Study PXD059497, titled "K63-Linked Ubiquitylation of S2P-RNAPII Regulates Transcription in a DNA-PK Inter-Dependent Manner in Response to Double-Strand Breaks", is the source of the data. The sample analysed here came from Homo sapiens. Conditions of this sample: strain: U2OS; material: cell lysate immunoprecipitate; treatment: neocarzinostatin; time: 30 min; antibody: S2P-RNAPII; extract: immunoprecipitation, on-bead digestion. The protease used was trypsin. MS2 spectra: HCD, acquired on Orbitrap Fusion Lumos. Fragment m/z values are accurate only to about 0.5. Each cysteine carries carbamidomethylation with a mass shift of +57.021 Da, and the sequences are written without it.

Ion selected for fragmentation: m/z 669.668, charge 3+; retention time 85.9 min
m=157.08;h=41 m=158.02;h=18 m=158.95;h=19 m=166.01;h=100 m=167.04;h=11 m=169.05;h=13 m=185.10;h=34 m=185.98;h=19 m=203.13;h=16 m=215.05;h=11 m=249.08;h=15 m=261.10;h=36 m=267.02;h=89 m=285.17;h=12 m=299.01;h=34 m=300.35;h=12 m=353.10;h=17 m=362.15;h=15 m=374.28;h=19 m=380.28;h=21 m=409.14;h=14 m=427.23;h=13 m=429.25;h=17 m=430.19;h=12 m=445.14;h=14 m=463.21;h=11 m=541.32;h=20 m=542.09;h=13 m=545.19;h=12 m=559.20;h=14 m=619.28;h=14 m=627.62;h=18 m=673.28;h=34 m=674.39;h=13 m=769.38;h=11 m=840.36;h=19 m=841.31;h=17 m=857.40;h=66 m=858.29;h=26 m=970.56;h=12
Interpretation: ALKNNSNDIVNAIMELTM(+15.99) (almost certain)
Share of listed intensity explained: 57%
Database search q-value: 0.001
Source protein: Nascent polypeptide-associated complex subunit alpha (NACA, Q13765)
Measured neutral mass: 2005.982 Da
Order taken from the database: A1-L2, K3-N4, S6-D8, V10-E15
Fragment ions: 166.01 is y1 +M(+15.99) | 267.02 is y2 +T | 380.28 is y3 +L | 185.10 is b2 +AL | 427.23 is b4 +KN | 541.32 is b5 +N | 857.40 is b8 +SND | 429.25 is b8^2 | 970.56 is b9 +I | 249.08 is y2-H2O | 362.15 is y3-H2O | 409.14 is b4-H2O | 840.36 is b8-NH3 | 157.08 is a2 | 285.17 is a3 | 619.28 is b12-NH3^2 or b12-H2O^2 | 858.29 is b8 M+1